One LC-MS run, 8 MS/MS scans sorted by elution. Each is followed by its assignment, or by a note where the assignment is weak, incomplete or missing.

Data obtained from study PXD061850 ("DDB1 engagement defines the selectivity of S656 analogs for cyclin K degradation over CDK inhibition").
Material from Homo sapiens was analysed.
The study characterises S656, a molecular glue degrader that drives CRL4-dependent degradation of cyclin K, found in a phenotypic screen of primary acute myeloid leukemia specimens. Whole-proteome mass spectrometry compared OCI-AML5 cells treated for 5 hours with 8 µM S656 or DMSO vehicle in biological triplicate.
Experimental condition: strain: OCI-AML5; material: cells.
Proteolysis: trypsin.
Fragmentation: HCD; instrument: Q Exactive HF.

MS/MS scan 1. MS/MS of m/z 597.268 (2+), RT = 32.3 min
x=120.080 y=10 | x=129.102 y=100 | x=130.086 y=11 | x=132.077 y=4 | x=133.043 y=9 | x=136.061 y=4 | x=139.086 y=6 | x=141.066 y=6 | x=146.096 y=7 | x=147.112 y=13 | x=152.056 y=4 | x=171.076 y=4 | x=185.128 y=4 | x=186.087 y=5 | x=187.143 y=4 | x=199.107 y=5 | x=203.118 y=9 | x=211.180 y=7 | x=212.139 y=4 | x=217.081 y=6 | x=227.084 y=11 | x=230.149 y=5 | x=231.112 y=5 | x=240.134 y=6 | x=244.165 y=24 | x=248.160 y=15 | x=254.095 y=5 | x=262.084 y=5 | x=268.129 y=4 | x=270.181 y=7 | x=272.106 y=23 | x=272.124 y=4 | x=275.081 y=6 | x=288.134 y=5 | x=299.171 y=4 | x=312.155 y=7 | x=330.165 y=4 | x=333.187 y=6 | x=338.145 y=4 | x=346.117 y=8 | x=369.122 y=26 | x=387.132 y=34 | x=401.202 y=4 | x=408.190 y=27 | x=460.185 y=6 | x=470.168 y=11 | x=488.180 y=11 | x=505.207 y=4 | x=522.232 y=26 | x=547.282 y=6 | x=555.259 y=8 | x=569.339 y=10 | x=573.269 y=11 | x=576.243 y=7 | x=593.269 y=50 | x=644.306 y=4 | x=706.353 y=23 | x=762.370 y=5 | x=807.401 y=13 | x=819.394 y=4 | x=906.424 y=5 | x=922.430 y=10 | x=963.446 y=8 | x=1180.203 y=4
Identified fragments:
* 147.112 = y1 +K
* 248.160 = y2 +T
* 408.190 = y3 +C[Carbamidomethyl]
* 522.232 = y4 +N
* 593.269 = y5 +A
* 706.353 = y6 +L
* 807.401 = y7 +T
* 922.430 = y8 +D
* 272.106 = b2 +C[Pyro-carbamidomethyl]K
* 387.132 = b3 +D
* 488.180 = b4 +T
* 129.102 = y1-H2O
* 130.086 = y1-NH3
* 230.149 = y2-H2O
* 505.207 = y4-NH3
* 576.243 = y5-NH3
* 288.134 = y5-H2O++
* 254.095 = b2-H2O
* 369.122 = b3-H2O
* 470.168 = b4-H2O
* 460.185 = a4
* 185.128 = int(LA)
* 186.087 = int(AN)
* 217.081 = int(DT)
* 262.084 = int(C[Carbamidomethyl]T)
* 275.081 = int(NC[Carbamidomethyl])
* 299.171 = int(LAN)
* 312.155 = int(DTL-H2O)
* 330.165 = int(DTL)
* 346.117 = int(ANC[Carbamidomethyl])
* 401.202 = int(DTLA)
* 133.043 = imm(C(cam))
Peptide: C[Pyro-carbamidomethyl]KDTLANC[Carbamidomethyl]TK [more likely than not, 75%]

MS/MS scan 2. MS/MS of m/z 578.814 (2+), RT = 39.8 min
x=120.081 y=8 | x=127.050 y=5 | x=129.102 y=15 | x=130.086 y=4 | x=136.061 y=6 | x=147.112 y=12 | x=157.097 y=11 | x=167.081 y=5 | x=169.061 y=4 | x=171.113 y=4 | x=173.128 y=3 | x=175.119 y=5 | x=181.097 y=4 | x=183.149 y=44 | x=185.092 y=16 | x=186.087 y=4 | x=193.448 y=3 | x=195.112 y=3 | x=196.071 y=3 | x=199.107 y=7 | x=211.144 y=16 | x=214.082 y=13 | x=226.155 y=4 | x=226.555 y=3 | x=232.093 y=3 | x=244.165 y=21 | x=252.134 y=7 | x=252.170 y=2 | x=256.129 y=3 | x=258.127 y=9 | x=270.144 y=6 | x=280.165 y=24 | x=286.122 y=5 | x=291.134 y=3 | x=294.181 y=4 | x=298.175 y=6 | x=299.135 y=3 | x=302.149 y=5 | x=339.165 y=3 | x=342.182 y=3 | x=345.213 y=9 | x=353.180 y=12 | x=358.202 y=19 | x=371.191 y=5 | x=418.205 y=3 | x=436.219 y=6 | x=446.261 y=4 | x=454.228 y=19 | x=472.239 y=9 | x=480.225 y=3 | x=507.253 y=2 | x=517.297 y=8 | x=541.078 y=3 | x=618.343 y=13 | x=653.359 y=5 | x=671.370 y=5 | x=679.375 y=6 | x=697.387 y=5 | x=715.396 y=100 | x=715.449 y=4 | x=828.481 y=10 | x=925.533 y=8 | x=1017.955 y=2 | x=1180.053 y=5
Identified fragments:
* 147.112 = y1 +K
* 244.165 = y2 +P
* 345.213 = y3 +T
* 446.261 = y4 +T
* 517.297 = y5 +A
* 618.343 = y6 +T
* 715.396 = y7 +P
* 358.202 = y7++
* 828.481 = y8 +L
* 925.533 = y9 +P
* 232.093 = b3 +GSS
* 129.102 = y1-H2O
* 130.086 = y1-NH3
* 226.155 = y2-H2O
* 697.387 = y7-H2O
* 127.050 = b2-H2O
* 214.082 = b3-H2O
* 157.097 = int(SP-CO)
* 167.081 = int(SP-H2O)
* 171.113 = int(PT-CO)
* 181.097 = int(PT-H2O)
* 183.149 = int(PL-CO)
* 185.092 = int(SP)
* 199.107 = int(PT)
* 211.144 = int(PL)
* 252.134 = int(PTA-H2O)
* 270.144 = int(PTA)
* 280.165 = int(SPL-H2O)
* 298.175 = int(SPL)
* 371.191 = int(PTAT)
* 472.239 = int(PTATT)
Peptide: GSSPLPTATTPK [almost certain, 99%]

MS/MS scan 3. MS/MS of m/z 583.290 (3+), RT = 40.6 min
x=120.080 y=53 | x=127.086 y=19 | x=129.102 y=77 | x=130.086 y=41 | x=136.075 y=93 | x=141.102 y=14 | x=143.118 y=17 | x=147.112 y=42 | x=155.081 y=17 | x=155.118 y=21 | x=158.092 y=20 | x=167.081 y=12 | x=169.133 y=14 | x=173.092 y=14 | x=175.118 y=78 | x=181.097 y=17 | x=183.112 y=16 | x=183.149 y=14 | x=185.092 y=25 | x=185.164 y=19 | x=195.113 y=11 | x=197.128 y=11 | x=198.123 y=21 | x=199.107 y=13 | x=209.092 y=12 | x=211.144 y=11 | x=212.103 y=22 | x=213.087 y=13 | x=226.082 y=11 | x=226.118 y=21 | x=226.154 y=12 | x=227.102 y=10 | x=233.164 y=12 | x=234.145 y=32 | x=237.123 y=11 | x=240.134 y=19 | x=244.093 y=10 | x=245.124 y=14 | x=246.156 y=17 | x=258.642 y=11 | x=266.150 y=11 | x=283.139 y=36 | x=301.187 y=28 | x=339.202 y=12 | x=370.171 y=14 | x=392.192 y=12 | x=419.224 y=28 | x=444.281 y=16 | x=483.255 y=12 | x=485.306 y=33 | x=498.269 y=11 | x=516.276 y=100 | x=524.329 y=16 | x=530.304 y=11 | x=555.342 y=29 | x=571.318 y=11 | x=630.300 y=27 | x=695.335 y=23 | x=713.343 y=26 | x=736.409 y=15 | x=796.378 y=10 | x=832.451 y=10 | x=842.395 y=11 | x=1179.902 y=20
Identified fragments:
* 147.112 = y1 +K
* 234.145 = y2 +S
* 419.224 = y4 +GQ
* 516.276 = y5 +P
* 258.642 = y5++
* 155.118 = b1 +[Delta:H(2)C(2)]-K
* 483.255 = b4 +QAE
* 713.343 = b6 +ET
* 129.102 = y1-H2O
* 130.086 = y1-NH3
* 173.092 = y3-NH3++
* 498.269 = y5-H2O
* 266.150 = b2-NH3
* 695.335 = b6-H2O
* 283.139 = int(PGQ)
* 370.171 = int(PGQS)
* 136.075 = imm(Y)
Peptide: [Delta:H(2)C(2)]-KQAEETYENIPGQSK [highly likely, 85%]

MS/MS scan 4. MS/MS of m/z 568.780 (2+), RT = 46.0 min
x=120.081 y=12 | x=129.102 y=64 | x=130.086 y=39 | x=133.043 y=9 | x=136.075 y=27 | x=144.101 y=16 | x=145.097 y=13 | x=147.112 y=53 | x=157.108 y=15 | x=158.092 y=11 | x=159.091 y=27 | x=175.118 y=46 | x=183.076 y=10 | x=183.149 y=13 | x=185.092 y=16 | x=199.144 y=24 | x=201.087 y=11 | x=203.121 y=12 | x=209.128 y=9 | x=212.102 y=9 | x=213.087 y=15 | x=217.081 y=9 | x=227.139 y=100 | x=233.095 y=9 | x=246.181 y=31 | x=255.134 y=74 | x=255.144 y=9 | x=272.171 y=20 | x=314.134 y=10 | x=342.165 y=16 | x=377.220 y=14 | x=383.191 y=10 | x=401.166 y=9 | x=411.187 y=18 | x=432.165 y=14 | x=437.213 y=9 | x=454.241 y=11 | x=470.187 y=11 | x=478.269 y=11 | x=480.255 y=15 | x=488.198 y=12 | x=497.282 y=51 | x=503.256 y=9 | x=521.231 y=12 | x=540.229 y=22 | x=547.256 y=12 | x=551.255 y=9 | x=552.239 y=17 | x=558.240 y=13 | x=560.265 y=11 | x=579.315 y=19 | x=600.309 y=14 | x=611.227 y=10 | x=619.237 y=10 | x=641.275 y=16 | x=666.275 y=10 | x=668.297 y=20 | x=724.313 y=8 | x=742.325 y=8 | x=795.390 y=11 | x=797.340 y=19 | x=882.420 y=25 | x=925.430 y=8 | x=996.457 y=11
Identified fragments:
* 147.112 = y1 +K
* 246.181 = y2 +V
* 377.220 = y3 +M
* 478.269 = y4 +T
* 579.315 = y5 +T
* 795.390 = y7 +SE
* 882.420 = y8 +S
* 255.134 = b2 +[Delta:H(2)C(2)]-LD
* 342.165 = b3 +S
* 558.240 = b5 +SE
* 129.102 = y1-H2O
* 130.086 = y1-NH3
* 411.187 = b4-H2O
* 540.229 = b5-H2O
* 641.275 = b6-H2O
* 742.325 = b7-H2O
* 227.139 = a2
* 560.265 = prec-NH3++
Peptide: [Delta:H(2)C(2)]-LDSSETTMVK [highly likely, 90%]

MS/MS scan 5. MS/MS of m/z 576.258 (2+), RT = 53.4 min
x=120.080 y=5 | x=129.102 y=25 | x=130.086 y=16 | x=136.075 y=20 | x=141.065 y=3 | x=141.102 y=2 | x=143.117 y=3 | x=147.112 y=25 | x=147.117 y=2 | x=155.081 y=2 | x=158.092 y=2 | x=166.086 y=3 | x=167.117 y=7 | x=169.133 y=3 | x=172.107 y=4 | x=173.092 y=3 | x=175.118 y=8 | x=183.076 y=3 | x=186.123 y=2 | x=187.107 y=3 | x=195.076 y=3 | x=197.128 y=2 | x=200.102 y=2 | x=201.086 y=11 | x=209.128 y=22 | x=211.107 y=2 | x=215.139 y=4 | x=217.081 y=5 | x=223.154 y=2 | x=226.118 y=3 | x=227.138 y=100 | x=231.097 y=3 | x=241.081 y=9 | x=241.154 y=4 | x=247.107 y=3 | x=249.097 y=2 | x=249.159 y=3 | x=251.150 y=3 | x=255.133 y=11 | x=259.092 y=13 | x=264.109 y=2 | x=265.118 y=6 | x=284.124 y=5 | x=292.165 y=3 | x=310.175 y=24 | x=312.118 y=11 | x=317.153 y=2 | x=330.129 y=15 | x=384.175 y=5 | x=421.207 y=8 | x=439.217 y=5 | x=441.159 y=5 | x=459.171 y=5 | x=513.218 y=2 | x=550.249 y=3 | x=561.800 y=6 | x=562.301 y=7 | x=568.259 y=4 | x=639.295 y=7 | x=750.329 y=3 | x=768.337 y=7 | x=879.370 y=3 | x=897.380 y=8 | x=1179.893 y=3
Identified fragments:
* 147.112 = y1 +K
* 310.175 = y2 +Y
* 439.217 = y3 +E
* 568.259 = y4 +E
* 639.295 = y5 +A
* 768.337 = y6 +E
* 897.380 = y7 +E
* 255.133 = b2 +[Delta:H(2)C(2)]-DL
* 384.175 = b3 +E
* 513.218 = b4 +E
* 129.102 = y1-H2O
* 130.086 = y1-NH3
* 292.165 = y2-H2O
* 421.207 = y3-H2O
* 550.249 = y4-H2O
* 750.329 = y6-H2O
* 879.370 = y7-H2O
* 227.138 = a2
* 173.092 = int(EA-CO)
* 183.076 = int(EA-H2O)
* 201.086 = int(EA)
* 231.097 = int(EE-CO)
* 241.081 = int(EE-H2O)
* 259.092 = int(EE)
* 312.118 = int(EEA-H2O)
* 330.129 = int(EEA)
* 459.171 = int(EEAE)
* 136.075 = imm(Y)
Peptide: [Delta:H(2)C(2)]-DLEEAEEYK [highly likely, 90%]

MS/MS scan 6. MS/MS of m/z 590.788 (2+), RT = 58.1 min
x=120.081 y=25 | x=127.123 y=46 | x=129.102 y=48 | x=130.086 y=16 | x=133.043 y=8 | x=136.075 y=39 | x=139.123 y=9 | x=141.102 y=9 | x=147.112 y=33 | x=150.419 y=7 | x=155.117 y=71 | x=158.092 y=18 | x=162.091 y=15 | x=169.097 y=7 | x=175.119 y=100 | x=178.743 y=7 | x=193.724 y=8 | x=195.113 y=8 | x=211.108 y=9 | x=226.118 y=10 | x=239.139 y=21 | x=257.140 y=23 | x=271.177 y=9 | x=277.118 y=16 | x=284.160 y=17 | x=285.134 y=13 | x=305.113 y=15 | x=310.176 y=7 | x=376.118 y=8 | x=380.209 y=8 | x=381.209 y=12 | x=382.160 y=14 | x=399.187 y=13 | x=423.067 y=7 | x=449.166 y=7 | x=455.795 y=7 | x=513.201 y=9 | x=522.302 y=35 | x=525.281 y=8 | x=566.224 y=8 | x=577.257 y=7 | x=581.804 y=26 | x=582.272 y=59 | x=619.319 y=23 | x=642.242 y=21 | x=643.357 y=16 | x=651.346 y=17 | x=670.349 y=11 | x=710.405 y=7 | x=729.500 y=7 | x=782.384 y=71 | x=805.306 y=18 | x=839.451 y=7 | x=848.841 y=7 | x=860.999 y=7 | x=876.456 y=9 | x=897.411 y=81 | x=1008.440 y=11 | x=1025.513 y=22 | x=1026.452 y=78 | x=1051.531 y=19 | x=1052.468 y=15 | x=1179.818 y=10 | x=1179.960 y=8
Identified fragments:
* 175.119 = y1 +R
* 522.302 = y4 +YAL
* 651.346 = y5 +E
* 782.384 = y6 +M
* 897.411 = y7 +D
* 1026.452 = y8 +E
* 155.117 = b1 +[Delta:H(2)C(2)]-K
* 284.160 = b2 +E
* 399.187 = b3 +D
* 158.092 = y1-NH3
* 271.177 = y2-NH3
* 1008.440 = y8-H2O
* 382.160 = b3-NH3
* 513.201 = b4-NH3
* 642.242 = b5-NH3
* 805.306 = b6-NH3
* 127.123 = a1
* 582.272 = prec-NH3++
* 376.118 = int(EDM)
* 136.075 = imm(Y)
Peptide: [Delta:H(2)C(2)]-KEDMEYALR [highly likely, 90%]

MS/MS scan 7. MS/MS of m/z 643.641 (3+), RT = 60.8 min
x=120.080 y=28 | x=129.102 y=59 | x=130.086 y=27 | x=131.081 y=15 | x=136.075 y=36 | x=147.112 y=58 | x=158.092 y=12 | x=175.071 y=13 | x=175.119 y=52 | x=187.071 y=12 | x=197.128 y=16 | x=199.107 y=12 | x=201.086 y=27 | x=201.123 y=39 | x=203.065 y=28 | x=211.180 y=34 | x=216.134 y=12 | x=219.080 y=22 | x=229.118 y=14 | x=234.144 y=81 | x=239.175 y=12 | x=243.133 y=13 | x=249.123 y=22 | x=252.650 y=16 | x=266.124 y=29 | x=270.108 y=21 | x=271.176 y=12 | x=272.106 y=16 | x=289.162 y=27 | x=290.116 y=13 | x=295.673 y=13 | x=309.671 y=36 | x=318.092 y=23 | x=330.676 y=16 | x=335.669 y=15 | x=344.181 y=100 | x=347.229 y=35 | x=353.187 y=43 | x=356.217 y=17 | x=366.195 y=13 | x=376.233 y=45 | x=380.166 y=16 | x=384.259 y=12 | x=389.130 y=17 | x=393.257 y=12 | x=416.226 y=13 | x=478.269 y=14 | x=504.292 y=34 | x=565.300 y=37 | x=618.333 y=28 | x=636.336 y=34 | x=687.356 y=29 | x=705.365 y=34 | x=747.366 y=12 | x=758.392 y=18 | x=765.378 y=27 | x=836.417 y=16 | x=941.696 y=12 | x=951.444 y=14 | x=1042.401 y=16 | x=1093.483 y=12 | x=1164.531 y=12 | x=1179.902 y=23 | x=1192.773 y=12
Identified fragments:
* 147.112 = y1 +K
* 234.144 = y2 +S
* 347.229 = y3 +I
* 478.269 = y4 +M
* 565.300 = y5 +S
* 636.336 = y6 +A
* 765.378 = y7 +E
* 836.417 = y8 +A
* 951.444 = y9 +D
* 239.175 = b2 +[Delta:H(2)C(2)]-LV
* 376.233 = b3 +H
* 504.292 = b4 +Q
* 252.650 = b4++
* 618.333 = b5 +N
* 309.671 = b5++
* 705.365 = b6 +S
* 353.187 = b6++
* 1093.483 = b10
* 1164.531 = b11 +A
* 129.102 = y1-H2O
* 130.086 = y1-NH3
* 216.134 = y2-H2O
* 747.366 = y7-H2O
* 687.356 = b6-H2O
* 344.181 = b6-H2O++
* 758.392 = b7-H2O
* 211.180 = a2
* 175.071 = int(SD-CO)
* 187.071 = int(DA)
* 201.086 = int(AE)
* 201.123 = int(IS)
* 203.065 = int(SD)
* 219.080 = int(SM)
* 266.124 = int(HQ)
* 272.106 = int(ASM-H2O)
* 290.116 = int(ASM)
* 318.092 = int(SDD)
* 380.166 = int(HQN)
* 389.130 = int(ASDD)
Peptide: [Delta:H(2)C(2)]-LVHQNSASDDAEASMISK [highly likely, 90%]

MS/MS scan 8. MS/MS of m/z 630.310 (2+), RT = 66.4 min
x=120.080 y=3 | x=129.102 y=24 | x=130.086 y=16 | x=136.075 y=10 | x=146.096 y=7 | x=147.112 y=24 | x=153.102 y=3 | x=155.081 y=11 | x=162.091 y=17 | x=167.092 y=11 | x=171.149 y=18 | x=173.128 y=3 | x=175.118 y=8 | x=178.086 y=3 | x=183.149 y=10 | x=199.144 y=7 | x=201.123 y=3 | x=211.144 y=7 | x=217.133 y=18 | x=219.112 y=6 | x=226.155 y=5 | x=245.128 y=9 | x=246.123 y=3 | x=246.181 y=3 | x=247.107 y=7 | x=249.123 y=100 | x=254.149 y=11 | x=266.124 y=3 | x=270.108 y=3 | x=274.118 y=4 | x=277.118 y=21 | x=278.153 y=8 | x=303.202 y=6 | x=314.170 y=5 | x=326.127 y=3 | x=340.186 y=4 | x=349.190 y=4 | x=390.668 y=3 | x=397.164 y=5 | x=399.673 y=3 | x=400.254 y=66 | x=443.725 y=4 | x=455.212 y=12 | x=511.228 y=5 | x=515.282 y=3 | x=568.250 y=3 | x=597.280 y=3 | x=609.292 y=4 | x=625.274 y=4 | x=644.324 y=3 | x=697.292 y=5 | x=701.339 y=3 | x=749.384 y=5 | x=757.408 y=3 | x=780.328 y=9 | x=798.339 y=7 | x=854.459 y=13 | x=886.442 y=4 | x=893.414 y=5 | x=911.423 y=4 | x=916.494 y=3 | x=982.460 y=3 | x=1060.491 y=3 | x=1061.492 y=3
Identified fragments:
* 147.112 = y1 +K
* 278.153 = y2 +M
* 349.190 = y3 +A
* 749.384 = y7
* 886.442 = y8 +H
* 443.725 = y8++
* 245.128 = b2 +[Delta:H(2)C(2)]-FA
* 511.228 = b4 +EH
* 568.250 = b5 +G
* 697.292 = b6 +E
* 798.339 = b7 +T
* 399.673 = b7++
* 911.423 = b8 +L
* 982.460 = b9 +A
* 129.102 = y1-H2O
* 130.086 = y1-NH3
* 780.328 = b7-H2O
* 390.668 = b7-H2O++
* 893.414 = b8-H2O
* 146.096 = a1
* 217.133 = a2
* 120.080 = imm(F)
Peptide: [Delta:H(2)C(2)]-FAEHGETLAMK [more likely than not, 75%]